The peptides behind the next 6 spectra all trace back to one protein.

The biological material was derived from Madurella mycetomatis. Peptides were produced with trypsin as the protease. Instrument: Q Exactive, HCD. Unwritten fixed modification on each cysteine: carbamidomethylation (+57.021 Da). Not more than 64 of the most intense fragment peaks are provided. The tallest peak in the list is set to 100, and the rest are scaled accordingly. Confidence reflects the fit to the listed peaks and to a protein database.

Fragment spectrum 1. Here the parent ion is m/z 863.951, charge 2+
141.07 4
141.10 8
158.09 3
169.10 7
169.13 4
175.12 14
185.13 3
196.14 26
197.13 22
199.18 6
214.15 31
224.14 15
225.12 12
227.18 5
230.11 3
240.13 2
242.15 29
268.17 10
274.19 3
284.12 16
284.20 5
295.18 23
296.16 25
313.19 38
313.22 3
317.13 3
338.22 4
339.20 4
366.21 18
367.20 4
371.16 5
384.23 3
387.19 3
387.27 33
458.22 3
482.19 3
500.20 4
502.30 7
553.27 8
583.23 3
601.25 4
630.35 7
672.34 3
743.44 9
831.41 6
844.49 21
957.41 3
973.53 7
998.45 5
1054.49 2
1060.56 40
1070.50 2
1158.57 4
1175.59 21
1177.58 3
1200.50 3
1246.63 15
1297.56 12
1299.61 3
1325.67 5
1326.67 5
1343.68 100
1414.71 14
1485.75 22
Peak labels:
* 175.12 = y1
* 274.19 = y2
* 387.27 = y3
* 502.30 = y4
* 630.35 = y5
* 743.44 = y6
* 844.49 = y7
* 973.53 = y8
* 1060.56 = y9
* 1175.59 = y10
* 1246.63 = y11
* 1343.68 = y12
* 672.34 = y12++
* 1414.71 = y13
* 1485.75 = y14
* 242.15 = b2
* 313.19 = b3
* 384.23 = b4
* 158.09 = y1-NH3
* 1158.57 = y10-NH3
* 1325.67 = y12-H2O
* 224.14 = b2-H2O
* 225.12 = b2-NH3
* 295.18 = b3-H2O
* 296.16 = b3-NH3
* 366.21 = b4-H2O
* 214.15 = a2
* 141.10 = int. AP-CO
* 169.10 = int. AP
* 185.13 = int. LA
* 240.13 = int. AAP
* 284.12 = int. PAD
* 371.16 = int. PADS
* 458.22 = int. TLQD
* 500.20 = int. PADSE
* 601.25 = int. PADSET
* 1326.67 = y12-H2O iso1
Call: QLAAPADSETLQDLVR - very strong, 99%
Probable co-eluting peptide: ILGFPSDSSGVDAYGSR/2 at m/z 864.42, with b2 227.18, b3 284.20, y5 553.27, y10 998.45, y13 1297.56

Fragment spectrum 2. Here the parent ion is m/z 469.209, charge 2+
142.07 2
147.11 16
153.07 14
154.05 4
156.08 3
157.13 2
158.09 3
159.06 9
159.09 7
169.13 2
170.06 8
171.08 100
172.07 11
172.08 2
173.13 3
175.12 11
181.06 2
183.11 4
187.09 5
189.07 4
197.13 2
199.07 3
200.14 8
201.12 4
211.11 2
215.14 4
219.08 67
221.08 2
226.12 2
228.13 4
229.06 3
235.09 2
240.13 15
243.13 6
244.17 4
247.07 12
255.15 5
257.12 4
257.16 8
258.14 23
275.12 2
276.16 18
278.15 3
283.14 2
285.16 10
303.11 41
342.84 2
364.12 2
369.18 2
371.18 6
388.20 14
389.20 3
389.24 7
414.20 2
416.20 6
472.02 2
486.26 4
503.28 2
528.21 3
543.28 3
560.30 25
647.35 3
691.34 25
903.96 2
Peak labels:
* 147.11 = y1
* 276.16 = y2
* 389.24 = y3
* 503.28 = y4
* 560.30 = y5
* 691.34 = y6
* 247.07 = b2
* 258.14 = y2-H2O
* 486.26 = y4-NH3
* 543.28 = y5-NH3
* 229.06 = b2-H2O
* 219.08 = a2
* 285.16 = int. GNI
* 303.11 = int. MGN
* 414.20 = int. GNIE
* 416.20 = int. MGNI
Call: DMMGNIEK - very strong, 99%

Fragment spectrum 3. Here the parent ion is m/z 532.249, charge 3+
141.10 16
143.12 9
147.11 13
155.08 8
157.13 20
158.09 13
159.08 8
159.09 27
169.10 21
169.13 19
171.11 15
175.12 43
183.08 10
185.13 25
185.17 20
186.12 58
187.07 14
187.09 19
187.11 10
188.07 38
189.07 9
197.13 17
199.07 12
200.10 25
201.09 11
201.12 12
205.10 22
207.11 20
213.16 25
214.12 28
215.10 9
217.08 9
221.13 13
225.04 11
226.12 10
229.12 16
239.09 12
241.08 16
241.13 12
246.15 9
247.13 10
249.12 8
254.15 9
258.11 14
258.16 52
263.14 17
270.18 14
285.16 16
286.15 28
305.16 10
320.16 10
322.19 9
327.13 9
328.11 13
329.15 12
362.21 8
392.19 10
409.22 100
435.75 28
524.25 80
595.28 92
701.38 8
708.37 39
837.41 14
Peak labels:
* 175.12 = y1
* 322.19 = y2
* 409.22 = y3
* 524.25 = y4
* 595.28 = y5
* 708.37 = y6
* 837.41 = y7
* 214.12 = b2
* 285.16 = b3
* 158.09 = y1-NH3
* 305.16 = y2-NH3
* 392.19 = y3-NH3
* 186.12 = a2
* 329.15 = int. AQE
Call: NVAQESEELADSFR - very strong, 99%

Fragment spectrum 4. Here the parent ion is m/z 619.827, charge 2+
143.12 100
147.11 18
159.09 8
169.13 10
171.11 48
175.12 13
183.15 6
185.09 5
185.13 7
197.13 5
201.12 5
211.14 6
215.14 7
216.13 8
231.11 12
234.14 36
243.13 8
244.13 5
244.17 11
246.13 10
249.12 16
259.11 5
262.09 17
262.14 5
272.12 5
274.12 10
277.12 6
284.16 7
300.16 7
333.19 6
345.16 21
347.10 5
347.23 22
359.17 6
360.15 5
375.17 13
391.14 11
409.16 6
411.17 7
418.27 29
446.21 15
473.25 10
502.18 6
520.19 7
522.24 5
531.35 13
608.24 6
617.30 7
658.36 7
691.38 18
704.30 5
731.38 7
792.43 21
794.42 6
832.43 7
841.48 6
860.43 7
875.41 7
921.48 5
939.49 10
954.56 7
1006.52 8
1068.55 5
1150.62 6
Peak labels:
* 147.11 = y1
* 234.14 = y2
* 347.23 = y3
* 418.27 = y4
* 531.35 = y5
* 691.38 = y6
* 792.43 = y7
* 171.11 = b2
* 300.16 = b3
* 216.13 = y2-H2O
* 143.12 = a2
* 185.13 = int. IA
* 201.12 = int. LS
* 215.14 = int. LE-CO
* 231.11 = int. FT-H2O
* 243.13 = int. LE
* 246.13 = int. CI-CO
* 249.12 = int. FT
* 259.11 = int. EF-H2O
* 262.09 = int. TC
* 274.12 = int. CI
* 277.12 = int. EF
* 345.16 = int. CIA
* 375.17 = int. TCI
* 391.14 = int. FTC-H2O
* 409.16 = int. FTC
* 446.21 = int. TCIA
* 522.24 = int. FTCI
Call: GLEFTCIALSK - very strong, 99%

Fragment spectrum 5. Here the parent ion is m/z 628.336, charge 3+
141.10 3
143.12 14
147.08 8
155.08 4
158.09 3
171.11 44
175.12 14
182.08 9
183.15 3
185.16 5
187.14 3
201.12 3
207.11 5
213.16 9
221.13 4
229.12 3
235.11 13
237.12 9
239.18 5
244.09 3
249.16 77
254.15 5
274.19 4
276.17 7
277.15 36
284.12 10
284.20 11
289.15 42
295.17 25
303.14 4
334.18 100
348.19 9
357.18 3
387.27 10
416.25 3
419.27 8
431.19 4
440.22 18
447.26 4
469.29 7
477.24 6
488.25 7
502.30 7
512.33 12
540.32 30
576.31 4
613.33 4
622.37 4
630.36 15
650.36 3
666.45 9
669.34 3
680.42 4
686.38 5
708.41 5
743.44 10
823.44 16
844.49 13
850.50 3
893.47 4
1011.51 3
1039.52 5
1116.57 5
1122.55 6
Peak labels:
* 175.12 = y1
* 274.19 = y2
* 387.27 = y3
* 502.30 = y4
* 630.36 = y5
* 743.44 = y6
* 844.49 = y7
* 469.29 = b4
* 540.32 = b5
* 708.41 = b7
* 823.44 = b8
* 1039.52 = b10
* 158.09 = y1-NH3
* 613.33 = y5-NH3
* 1122.55 = b11-H2O
* 512.33 = a5
* 680.42 = a7
* 284.12 = int. PAD
* 357.18 = int. LQD
Call: RQLAAPADSETLQDLVR - very strong, 99%

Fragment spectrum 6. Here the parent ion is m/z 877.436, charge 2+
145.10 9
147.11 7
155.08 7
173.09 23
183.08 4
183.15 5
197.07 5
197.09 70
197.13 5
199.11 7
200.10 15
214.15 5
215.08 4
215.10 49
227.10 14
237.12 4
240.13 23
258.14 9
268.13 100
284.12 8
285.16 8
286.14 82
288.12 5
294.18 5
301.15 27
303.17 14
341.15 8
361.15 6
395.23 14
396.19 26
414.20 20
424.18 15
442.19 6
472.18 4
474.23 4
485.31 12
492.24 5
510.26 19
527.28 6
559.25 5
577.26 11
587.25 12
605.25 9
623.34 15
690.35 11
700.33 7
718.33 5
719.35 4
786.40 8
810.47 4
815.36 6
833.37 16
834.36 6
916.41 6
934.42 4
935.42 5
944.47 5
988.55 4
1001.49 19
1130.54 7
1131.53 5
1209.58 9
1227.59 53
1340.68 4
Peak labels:
* 147.11 = y1
* 294.18 = y2
* 395.23 = y3
* 510.26 = y4
* 623.34 = y5
* 786.40 = y6
* 944.47 = y8
* 1001.49 = y9
* 1130.54 = y10
* 1227.59 = y11
* 1340.68 = y12
* 215.10 = b2
* 286.14 = b3
* 414.20 = b4
* 527.28 = b5
* 1131.53 = b11
* 492.24 = y4-H2O
* 1209.58 = y11-H2O
* 197.09 = b2-H2O
* 268.13 = b3-H2O
* 396.19 = b4-H2O
* 258.14 = a3
* 145.10 = int. TA-CO
* 155.08 = int. TA-H2O
* 173.09 = int. TA
* 199.11 = int. PE-CO
* 200.10 = int. AQ
* 227.10 = int. PE
* 284.12 = int. PEG
* 301.15 = int. TAQ
* 341.15 = int. PEGG
* 442.19 = int. PEGGT
* 605.25 = int. PEGGTY
Call: [Acetyl]-ATAQIPEGGTYLDTFK - very strong, 99%

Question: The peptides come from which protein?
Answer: Pleckstrin y domain-containing family A member 8 (MMYC01_201548, A0A175WEK6).

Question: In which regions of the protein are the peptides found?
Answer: ATAQIPEGGTYLDTFK (2-17), DMMGNIEK (63-70), RQLAAPADSETLQDLVR (74-90), QLAAPADSETLQDLVR (75-90), GLEFTCIALSK (110-120), NVAQESEELADSFR (121-134).

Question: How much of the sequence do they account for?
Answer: Sequence coverage: 66/206 residues, 32%.